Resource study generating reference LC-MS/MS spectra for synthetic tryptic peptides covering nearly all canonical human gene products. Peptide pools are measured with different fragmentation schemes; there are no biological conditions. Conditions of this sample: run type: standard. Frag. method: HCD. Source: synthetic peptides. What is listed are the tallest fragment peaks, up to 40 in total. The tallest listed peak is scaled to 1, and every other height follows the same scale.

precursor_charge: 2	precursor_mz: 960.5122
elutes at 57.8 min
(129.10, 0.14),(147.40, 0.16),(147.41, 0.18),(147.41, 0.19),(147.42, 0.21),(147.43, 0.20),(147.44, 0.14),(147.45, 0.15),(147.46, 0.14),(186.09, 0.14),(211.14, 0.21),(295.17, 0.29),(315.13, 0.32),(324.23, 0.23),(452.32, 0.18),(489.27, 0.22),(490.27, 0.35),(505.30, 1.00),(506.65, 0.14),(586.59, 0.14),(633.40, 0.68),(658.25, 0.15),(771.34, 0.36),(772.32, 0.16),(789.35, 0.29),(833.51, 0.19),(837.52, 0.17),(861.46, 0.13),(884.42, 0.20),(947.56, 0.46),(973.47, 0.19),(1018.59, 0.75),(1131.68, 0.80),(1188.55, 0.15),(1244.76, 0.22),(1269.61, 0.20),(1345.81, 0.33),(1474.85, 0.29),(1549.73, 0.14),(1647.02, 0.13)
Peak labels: 295.17: y2 +LY, 505.30: y4 +PL, 633.40: y5 +K, 833.51: y7 +TV, 947.56: y8 +N, 1018.59: y9 +A, 1131.68: y10 +L, 1244.76: y11 +I, 1345.81: y12 +T, 1474.85: y13 +E, 186.09: b2 +GQ, 315.13: b3 +E, 789.35: b7, 973.47: b9 +LA, 1188.55: b11 +NT, 658.25: b6-H2O, 771.34: b7-H2O, 772.32: b7-NH3, 884.42: b8-H2O, 1269.61: b12-H2O, 861.46: b16-NH3²⁺, 211.14: int PL, 324.23: int PLL, 452.32: int KPLL
Ranking:
1. GQEMETILANTVKPLLY: 99%
Formula: C86H142N20O27S
Error: +1.3 ppm
Intensity explained: 74%
Bond coverage: 13 of 16
Residues the ladder does not order: G1-Q2, P14-L15, L16-Y17